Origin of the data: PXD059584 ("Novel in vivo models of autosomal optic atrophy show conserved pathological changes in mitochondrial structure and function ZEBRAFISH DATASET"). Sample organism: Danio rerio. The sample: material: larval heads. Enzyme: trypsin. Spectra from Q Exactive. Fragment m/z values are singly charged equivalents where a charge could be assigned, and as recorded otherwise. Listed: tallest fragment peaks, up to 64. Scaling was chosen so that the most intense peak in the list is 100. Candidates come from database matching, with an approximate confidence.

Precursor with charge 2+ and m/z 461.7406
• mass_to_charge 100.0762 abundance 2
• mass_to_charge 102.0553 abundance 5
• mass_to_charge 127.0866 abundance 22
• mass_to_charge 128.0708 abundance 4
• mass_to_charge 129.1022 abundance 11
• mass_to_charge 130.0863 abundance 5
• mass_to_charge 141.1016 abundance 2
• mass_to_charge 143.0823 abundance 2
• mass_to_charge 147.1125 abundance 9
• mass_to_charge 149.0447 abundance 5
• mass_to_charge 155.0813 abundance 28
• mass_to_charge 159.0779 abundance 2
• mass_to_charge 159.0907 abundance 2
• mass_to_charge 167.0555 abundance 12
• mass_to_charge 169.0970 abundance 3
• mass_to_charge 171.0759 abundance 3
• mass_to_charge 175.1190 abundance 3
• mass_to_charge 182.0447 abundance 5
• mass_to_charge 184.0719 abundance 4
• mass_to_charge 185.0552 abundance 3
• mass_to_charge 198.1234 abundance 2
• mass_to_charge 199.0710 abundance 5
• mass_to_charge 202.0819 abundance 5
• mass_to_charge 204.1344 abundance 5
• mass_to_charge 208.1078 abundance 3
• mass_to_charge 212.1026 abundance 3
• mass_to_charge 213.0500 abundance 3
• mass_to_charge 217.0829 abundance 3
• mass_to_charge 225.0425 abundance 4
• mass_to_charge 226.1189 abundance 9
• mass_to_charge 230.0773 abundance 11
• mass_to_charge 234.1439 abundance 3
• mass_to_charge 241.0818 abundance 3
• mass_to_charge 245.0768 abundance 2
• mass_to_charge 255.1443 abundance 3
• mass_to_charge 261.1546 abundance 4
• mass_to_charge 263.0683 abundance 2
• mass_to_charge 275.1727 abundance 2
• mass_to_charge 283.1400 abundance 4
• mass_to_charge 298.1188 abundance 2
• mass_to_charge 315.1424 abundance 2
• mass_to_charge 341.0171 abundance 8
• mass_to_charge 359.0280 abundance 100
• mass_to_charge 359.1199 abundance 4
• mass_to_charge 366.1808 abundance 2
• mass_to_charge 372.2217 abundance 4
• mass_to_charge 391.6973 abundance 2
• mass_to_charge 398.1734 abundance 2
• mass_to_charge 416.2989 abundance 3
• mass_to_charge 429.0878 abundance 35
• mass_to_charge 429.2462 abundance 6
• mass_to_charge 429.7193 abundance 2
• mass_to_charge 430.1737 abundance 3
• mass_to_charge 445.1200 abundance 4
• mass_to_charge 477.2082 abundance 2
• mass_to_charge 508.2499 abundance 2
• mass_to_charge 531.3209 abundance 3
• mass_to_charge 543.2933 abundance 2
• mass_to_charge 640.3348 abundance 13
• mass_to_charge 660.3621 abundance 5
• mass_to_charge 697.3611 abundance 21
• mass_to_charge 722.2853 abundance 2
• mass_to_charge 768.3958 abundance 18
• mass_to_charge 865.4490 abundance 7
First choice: GPAGPNGPAGK
Confidence in the match: 0.99
PTMs: none | Molecular formula: C39H63N13O13 | Calculated mass: 921.4668 Da | Error: -0.2 ppm | Share of listed intensity explained: 38% | Bonds covered: 10 of 10 | Protein: Collagen alpha-2(I) chain isoform X1 (col1a2, Q6IQX2) | Position in protein: 1044-1054 | Taxon: Danio rerio | Order not fixed by the main ion series: none
Annotation:
147.11: y1
204.13: y2
275.17: y3
372.22: y4
429.25: y5
543.29: y6
640.33: y7
697.36: y8
768.40: y9
865.45: y10
155.08: b2
226.12: b3
283.14: b4
129.10: y1-H2O
130.09: y1-NH3
208.11: b3-H2O
477.21: b6-NH3
127.09: a2
198.12: a3
255.14: a4